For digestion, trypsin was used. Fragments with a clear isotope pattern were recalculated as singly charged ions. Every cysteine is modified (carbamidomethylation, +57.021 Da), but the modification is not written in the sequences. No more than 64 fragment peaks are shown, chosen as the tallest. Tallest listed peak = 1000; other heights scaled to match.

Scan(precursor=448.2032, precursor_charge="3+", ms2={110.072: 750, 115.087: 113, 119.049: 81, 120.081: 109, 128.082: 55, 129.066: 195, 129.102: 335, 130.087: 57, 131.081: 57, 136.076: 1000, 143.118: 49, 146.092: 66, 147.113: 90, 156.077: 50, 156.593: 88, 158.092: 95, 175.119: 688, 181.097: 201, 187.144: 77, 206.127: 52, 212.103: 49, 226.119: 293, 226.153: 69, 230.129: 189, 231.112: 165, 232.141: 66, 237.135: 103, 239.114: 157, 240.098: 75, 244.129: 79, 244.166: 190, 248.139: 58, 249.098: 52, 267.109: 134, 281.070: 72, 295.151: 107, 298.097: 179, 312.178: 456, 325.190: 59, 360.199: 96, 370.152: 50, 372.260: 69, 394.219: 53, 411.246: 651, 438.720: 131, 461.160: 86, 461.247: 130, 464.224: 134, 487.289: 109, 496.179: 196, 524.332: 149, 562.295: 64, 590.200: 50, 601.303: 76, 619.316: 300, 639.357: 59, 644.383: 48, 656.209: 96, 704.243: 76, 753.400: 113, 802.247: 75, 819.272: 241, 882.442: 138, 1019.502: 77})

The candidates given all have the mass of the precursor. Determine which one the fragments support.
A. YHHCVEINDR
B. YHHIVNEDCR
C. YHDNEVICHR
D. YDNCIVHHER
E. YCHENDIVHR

Select E (YCHENDIVHR).

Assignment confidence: 99%
Assigned peaks:
136.076 Y immonium
110.072 H immonium
175.119 y1
411.246 y3
312.178 y2
819.272 b6
496.179 internal HEND
298.097 internal CH
239.114 internal HE-CO
524.332 y4
882.442 y7
267.109 internal HE
753.400 y6
295.151 y2-NH3
237.135 internal VH
158.092 y1-NH3
156.593 y2(2+)
461.160 b3
1019.502 y8
704.243 b5
802.247 b6-NH3
639.357 y5
394.219 y3-NH3
206.127 y3(2+)
249.098 internal HE-H2O
590.200 b4